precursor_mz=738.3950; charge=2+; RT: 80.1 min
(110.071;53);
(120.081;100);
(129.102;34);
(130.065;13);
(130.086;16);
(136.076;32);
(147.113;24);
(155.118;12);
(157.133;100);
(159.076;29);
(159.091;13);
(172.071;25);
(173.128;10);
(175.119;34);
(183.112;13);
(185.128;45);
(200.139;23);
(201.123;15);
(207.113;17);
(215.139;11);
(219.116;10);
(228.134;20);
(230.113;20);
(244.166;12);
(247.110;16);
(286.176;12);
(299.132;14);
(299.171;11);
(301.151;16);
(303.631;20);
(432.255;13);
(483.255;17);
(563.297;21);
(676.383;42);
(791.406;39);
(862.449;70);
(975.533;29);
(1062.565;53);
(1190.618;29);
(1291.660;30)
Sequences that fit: {"AITGASLADIMAK(cm)R": "medium, 75%"}
Interpreted peaks:
ion	m/z
a2	157.133
internal TG	159.076
internal SL-28	173.128
y1	175.119
internal SL-18	183.112
b2	185.128
internal SL	201.123
internal IT	215.139
internal TGA	230.113
b3	286.176
y3	432.255
b6-18	483.255
y4	563.297
y5	676.383
y6	791.406
y7	862.449
y8	975.533
y9	1062.565
y11	1190.618
y12	1291.660

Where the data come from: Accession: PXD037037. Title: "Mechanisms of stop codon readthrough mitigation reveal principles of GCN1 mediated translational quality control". The study's record names Caenorhabditis elegans and Homo sapiens. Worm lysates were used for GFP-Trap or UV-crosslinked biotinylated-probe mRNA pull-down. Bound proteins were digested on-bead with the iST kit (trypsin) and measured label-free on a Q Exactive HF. Peptides were produced with trypsin as the protease. Acquisition details: instrument Q Exactive HF, fragmentation HCD.